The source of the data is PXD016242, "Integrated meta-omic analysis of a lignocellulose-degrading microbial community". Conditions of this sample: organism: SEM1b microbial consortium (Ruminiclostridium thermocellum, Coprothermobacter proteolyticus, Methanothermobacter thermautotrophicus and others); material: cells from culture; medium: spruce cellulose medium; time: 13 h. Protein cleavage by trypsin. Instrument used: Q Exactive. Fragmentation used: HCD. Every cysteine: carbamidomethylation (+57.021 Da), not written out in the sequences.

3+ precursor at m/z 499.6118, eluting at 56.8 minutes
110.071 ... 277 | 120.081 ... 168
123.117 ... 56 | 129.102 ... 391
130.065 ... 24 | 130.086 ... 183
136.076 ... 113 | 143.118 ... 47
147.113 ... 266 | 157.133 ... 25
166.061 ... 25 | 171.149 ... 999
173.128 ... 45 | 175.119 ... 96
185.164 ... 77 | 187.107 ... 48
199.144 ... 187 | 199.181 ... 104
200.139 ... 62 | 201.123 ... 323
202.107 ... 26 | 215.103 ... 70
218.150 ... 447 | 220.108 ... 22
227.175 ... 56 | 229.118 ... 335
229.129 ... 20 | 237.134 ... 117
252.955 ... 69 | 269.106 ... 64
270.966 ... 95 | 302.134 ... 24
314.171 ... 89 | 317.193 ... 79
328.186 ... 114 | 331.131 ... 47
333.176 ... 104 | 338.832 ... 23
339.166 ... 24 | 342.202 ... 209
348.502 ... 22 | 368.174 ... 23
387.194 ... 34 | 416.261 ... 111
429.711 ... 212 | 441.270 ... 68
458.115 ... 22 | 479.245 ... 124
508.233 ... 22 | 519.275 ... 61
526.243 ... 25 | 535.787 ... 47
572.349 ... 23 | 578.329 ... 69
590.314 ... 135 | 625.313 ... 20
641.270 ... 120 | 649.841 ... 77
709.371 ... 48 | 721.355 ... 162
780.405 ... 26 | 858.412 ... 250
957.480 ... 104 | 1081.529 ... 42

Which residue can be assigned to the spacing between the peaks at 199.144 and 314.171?
Delta = 115.027; match: aspartate (D) (residue mass 115.027).

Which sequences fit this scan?
VVDLIVHMASVDAK
Chance of being right: 99%
Also possible: -

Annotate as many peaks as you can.
imm. H at 110.071 | y1-H2O at 129.102 | y1-NH3 at 130.086 | y1 at 147.113 | a2 at 171.149 | internal-SV at 187.107 | b2 at 199.144 | internal-LI-CO at 199.181 | y2-H2O at 200.139 | y2-NH3 at 201.123 | internal-VD at 215.103 | y2 at 218.150 | internal-LI at 227.175 | internal-DL at 229.118 | internal-VH at 237.134 | internal-HM at 269.106 | internal-SVD at 302.134 | b3 at 314.171 | internal-VDL at 328.186 | y3 at 333.176 | internal-DLI at 342.202 | internal-VHM at 368.174 | y8^2 at 429.711 | internal-VDLI at 441.270 | y9^2 at 479.245 | y5 at 519.275 | y10^2 at 535.787 | y6 at 590.314 | y12^2 at 649.841 | y7 at 721.355 | y8 at 858.412 | y9 at 957.480